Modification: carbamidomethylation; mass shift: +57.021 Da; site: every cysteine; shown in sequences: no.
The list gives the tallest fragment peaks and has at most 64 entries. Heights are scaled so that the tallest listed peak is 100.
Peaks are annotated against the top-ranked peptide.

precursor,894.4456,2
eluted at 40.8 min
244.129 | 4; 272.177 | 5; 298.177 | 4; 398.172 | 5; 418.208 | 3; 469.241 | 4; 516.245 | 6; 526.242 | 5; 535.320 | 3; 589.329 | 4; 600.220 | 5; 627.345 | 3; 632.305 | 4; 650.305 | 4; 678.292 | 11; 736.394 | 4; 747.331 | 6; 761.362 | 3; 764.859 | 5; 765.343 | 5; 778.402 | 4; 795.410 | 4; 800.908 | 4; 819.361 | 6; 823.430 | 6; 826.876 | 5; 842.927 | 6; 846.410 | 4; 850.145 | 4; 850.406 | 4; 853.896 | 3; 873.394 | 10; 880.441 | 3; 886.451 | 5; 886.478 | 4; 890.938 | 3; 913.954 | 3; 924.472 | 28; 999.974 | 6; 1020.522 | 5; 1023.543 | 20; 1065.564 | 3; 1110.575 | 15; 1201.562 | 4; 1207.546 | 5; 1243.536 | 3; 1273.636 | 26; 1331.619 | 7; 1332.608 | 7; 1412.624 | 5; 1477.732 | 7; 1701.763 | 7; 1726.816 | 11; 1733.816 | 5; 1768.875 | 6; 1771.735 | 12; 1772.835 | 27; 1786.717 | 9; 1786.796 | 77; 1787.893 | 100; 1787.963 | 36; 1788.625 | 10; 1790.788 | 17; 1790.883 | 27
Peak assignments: 589.329 [y5], 736.394 [y6 +F], 823.430 [y7 +S], 924.472 [y8 +T], 1023.543 [y9 +V], 1110.575 [y10 +S], 1273.636 [y11 +Y], 765.343 [b8], 747.331 [b8-18]
Candidate peptides:
1. GVGSDVYSVTSFTELAR - very likely, 90%
Modifications: none | Formula: C78H122N20O28 | Calculated monoisotopic mass: 1786.8737 Da | Precursor error: +1.6 ppm | Protein match: Pyruvate dehydrogenase E1 component (aceE, P0AFG9) | Measured neutral mass: 1786.877 Da

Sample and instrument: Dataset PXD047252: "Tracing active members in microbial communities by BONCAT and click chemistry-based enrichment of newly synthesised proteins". The study's record names Saccharomyces cerevisiae and Escherichia coli str. K-12 substr. W3110. The study develops a workflow to enrich newly synthesised proteins labelled by BONCAT (azidohomoalanine) using click chemistry and streptavidin affinity capture for metaproteomics. It was tested on a mixture of AHA-labelled E. coli shifted from glucose to lactose and unlabelled yeast. It was then applied to a laboratory biogas reactor community shifted from glucose to ethanol. Conditions of this sample: extract: newly synthesised protein eluate (amino acid-blocked streptavidin beads). Proteins were proteolysed with trypsin. Spectrometer: Bruker Daltonics timsTOF series.